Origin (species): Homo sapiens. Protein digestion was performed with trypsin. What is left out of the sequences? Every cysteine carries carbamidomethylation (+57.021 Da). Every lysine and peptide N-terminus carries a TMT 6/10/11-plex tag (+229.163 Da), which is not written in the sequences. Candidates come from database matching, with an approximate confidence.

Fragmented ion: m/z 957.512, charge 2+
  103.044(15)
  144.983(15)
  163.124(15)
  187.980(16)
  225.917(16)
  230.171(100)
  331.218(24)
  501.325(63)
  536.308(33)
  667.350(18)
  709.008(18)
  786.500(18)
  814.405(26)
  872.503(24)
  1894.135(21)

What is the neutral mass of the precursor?
M = (m/z − 1.00728) × 2 = 1913.009 Da.

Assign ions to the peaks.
{"y2": 536.308, "y3": 667.350, "b1": 331.218, "b3": 501.325, "b7": 872.503, "cleaved tag": 230.171}

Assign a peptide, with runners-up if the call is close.
#1 TVALGSNVEFMCK	99%